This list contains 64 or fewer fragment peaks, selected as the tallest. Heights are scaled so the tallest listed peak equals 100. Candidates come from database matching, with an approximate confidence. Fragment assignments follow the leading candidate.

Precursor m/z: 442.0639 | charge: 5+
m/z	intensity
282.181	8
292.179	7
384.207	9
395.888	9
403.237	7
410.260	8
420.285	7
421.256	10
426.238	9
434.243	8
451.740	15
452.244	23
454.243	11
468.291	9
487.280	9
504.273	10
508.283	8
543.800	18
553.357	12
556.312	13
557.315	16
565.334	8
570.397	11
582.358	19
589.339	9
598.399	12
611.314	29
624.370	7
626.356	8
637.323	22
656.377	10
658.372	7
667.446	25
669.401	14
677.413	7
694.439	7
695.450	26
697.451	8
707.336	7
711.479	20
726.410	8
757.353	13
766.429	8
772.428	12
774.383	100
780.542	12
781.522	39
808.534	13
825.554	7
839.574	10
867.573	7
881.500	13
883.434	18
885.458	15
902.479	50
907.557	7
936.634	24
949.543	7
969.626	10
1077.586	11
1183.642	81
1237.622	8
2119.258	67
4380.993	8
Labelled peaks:
282.181,int(PAI)
451.740,y7 2+
508.283,y8 2+
543.800,y9 2+
556.312,b5
582.358,int(PSRKL)
611.314,y5
656.377,y11 2+
669.401,b6
695.450,int(PSRKLI)
757.353,y6-NH3
774.383,y6
885.458,y7-NH3
902.479,y7
1183.642,y10
2119.258,y18
Sequence: SPSRKLILKPAIKYTRPTH [high, 99%]
Mods: none | Chemical formula: C101H172N30O25 | Theoretical neutral mass: 2205.3110 Da | Mass error: -12.6 ppm | Cleavages seen: 10 of 18 | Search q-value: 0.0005 | Protein: Microtubule-associated protein 2 (Map2, P15146)

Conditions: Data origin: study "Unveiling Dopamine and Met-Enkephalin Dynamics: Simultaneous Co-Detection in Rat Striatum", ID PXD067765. Organism(s): Rattus norvegicus. Fast-scan cyclic voltammetry at carbon microelectrodes was used to co-detect dopamine and met-enkephalin release in rat striatal slices under electrical stimulation of varying parameters. Peptides released from slices were captured on C18 microbeads and analysed by mass spectrometry to validate the enkephalin signals. Sample details: material: striatal slice releasate; extract: C18 microbead capture. The peptides went into the measurement without being digested by a protease. Acquisition instrument: timsTOF Pro 2.